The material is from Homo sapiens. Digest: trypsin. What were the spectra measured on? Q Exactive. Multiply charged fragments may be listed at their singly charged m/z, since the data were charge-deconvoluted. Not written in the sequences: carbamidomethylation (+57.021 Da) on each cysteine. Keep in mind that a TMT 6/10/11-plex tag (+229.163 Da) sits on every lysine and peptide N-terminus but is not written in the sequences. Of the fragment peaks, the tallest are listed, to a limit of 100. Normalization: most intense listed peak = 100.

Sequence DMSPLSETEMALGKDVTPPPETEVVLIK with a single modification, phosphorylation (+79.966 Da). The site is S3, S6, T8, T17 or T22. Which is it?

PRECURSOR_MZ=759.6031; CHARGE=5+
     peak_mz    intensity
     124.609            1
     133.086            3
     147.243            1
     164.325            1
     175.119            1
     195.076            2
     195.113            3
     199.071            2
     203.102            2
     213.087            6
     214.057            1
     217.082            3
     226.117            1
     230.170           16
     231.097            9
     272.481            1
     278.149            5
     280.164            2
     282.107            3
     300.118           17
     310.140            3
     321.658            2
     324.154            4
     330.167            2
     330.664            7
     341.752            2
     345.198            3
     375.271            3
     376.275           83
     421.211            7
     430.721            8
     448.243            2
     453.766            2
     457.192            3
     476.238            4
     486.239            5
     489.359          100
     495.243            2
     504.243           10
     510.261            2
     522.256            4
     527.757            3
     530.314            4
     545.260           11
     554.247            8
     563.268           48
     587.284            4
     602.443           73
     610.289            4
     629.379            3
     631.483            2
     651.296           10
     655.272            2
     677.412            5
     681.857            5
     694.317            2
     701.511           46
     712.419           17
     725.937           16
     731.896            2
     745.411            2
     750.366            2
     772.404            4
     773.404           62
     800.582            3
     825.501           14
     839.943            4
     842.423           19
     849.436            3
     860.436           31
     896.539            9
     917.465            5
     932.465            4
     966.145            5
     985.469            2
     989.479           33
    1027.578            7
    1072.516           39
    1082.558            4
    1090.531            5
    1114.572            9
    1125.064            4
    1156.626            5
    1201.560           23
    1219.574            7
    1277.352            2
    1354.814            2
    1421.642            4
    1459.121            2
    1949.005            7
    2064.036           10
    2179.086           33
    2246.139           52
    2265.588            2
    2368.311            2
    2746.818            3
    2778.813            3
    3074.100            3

The evidence from y10++ at 677.412 and y11++ at 725.937 fits T17 and not T22. A fit to b9 at 1219.574, b14 at 1949.005 and b15 at 2064.036 is obtained with T17 and not with T8. The ion evidence from b6 at 860.436, b7 at 989.479 and b15 at 2064.036 matches a modified T17 and not a modification on S6. The modification is assigned to T17: DMSPLSETEMALGKDVT(+79.97)PPPETEVVLIK.

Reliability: 0.99
Identified fragments: 195.113 = internal PP, 199.071 = internal SE-H2O, 203.102 = internal ET-CO, 213.087 = internal ET-H2O, 217.082 = internal SE, 230.170 = tag ion, 231.097 = internal ET, 324.154 = internal PPE, 330.167 = internal LSE, 345.198 = b1, 376.275 = y1, 421.211 = internal PPPE, 448.243 = a2, 457.192 = internal PETE, 476.238 = b2, 489.359 = y2, 522.256 = internal PPPET, 530.314 = internal GKD, 545.260 = b3-H2O, 554.247 = internal PPETE, 563.268 = b3, 602.443 = y3, 629.379 = internal GKDV, 651.296 = internal PPPETE, 677.412 = y10++, 701.511 = y4, 725.937 = y11++, 745.411 = a5, 773.404 = b5, 800.582 = y5, 842.423 = b6-H2O, 860.436 = b6, 989.479 = b7, 1072.516 = b8-H2O, 1090.531 = b8, 1201.560 = b9-H2O, 1219.574 = b9, 1421.642 = b11, 1949.005 = b14, 2064.036 = b15, 2246.139 = b17-H3PO4